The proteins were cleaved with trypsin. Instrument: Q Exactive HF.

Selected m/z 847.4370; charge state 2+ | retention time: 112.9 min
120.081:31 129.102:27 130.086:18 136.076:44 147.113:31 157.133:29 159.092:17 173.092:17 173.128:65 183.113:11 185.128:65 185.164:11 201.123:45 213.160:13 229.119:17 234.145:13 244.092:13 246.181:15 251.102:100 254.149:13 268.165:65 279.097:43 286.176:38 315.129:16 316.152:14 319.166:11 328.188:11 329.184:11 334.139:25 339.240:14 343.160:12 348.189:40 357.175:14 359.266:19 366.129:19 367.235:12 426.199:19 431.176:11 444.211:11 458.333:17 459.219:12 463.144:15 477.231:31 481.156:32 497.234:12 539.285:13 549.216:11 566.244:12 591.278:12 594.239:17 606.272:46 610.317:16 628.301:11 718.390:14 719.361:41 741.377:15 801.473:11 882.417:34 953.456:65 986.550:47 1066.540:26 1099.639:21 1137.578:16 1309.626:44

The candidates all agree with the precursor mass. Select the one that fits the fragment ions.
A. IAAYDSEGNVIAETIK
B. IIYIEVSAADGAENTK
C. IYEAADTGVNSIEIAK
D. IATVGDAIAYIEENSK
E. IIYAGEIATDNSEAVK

D, i.e. IATVGDAIAYIEENSK. Count the b and y ions that match: 2 for A, 1 for B, 2 for C, 13 for D and 2 for E.

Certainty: 99%
What each peak is:
953.456,y8
173.128,int(TV-28)
185.128,b2
268.165,b3-18
606.272,y5
201.123,int(TV)
136.076,Y immonium
1309.626,y12
719.361,y6
348.189,y3
286.176,b3
882.417,y7
147.113,y1
477.231,y4
157.133,a2
129.102,y1-18
1066.540,y9
130.086,y1-17
173.092,int(AT)
1137.578,y10
610.317,b7-18
357.175,int(GDAI)
244.092,int(EN)
234.145,y2
539.285,b6-18
367.235,b4-18
343.160,int(VGDA)
459.219,y4-18
183.113,int(TV-18)
329.184,int(ATVG)